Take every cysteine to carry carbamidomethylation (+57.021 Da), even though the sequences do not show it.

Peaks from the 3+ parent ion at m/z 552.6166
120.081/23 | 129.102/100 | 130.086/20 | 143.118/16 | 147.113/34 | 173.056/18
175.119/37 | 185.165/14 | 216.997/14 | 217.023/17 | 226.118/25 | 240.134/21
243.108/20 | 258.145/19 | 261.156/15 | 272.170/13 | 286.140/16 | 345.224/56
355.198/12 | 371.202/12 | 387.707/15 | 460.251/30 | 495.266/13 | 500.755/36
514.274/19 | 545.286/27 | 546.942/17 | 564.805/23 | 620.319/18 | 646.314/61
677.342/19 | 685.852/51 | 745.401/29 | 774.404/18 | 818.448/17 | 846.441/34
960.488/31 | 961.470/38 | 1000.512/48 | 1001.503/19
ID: DGLNQKPEKGEN[Deamidated]GIR, firm, 99%
Modifications: deamidation on N12
Formula: C68H114N22O26
Theoretical neutral mass: 1654.8275 Da
Explained intensity: 53%
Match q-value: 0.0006
Source protein: Solute carrier family 15 member 1 (Slc15a1, Q9JIP7)
Position in protein: 476-490
Assigned peaks:
mz,ion
173.056,b2
175.119,y1
243.108,NQ internal
258.145,a3
286.140,b3
345.224,y3
355.198,KPE internal
371.202,NQK internal
387.707,y7 2+
460.251,y4
495.266,y13 3+
500.755,y9 2+
514.274,y14 3+
546.942,p-NH3 3+
564.805,y10 2+
620.319,y11-NH3 2+
646.314,y6
677.342,y12-NH3 2+
685.852,y12 2+
774.404,y7
1000.512,y9

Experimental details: The sample was sourced from Mus musculus. Sample conditions: strain: C57BL/6; material: jejunum enterocytes. Digested with trypsin. Method used for fragmentation: HCD.